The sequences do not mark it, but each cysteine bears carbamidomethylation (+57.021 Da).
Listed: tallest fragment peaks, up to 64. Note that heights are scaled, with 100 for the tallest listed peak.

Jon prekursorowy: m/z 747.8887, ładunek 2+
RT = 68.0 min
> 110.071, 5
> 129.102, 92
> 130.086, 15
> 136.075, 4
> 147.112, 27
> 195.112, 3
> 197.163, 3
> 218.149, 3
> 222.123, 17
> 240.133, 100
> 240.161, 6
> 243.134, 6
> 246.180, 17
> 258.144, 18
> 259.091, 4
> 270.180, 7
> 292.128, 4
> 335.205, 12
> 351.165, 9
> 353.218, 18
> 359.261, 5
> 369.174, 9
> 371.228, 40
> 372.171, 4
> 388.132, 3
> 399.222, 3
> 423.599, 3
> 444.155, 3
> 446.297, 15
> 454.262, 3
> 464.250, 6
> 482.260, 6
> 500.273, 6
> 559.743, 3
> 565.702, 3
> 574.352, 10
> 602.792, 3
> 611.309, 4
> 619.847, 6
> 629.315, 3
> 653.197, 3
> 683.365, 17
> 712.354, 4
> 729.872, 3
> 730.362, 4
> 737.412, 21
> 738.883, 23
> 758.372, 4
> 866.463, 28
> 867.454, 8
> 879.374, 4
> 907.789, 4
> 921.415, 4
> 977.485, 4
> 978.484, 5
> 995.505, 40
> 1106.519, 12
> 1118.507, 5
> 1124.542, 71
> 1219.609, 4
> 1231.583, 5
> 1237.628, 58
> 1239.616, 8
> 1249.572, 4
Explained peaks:
ion	m/z
y1-H2O	129.102
y1-NH3	130.086
Imm-Y	136.075
y1	147.112
b2-H2O	240.133
internal IE	243.134
y2	246.180
b2	258.144
internal EE	259.091
internal YQ	292.128
b3-H2O	353.218
y3	359.261
b3	371.228
internal EEE	388.132
y4	446.297
b4-H2O	482.260
b4	500.273
b9-H2O(2+)	559.743
y5	574.352
b5-H2O	611.309
b5	629.315
y11(2+)	683.365
y6	737.412
p-H2O(2+)	738.883
y7	866.463
b7	921.415
y8-H2O	977.485
y8-NH3	978.484
y8	995.505
y9-H2O	1106.519
b9-H2O	1118.507
y9	1124.542
y10-H2O	1219.609
b10-H2O	1231.583
y10	1237.628
Best candidate: EKIEEEYQSLVK
Confidence: 0.99
Other candidates: none close
Formula: C66H107N15O24 | Calculated monoisotopic mass: 1493.7613 Da | Error: +1.0 ppm | Share of listed intensity explained: 82% | Bond coverage: 11 of 11 | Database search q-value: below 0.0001 | Taxon: Bacillus atrophaeus | Observed mass: 1493.763 Da | Residues the ladder does not order: none

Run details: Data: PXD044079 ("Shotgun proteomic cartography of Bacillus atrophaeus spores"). The origin of the sample is Bacillus atrophaeus ATCC 9372. The sample: strain: ATCC 9372; material: spores; extract: SDS-PAGE single band, trypsin digest. Protease used: trypsin. Which instrument? Q Exactive HF.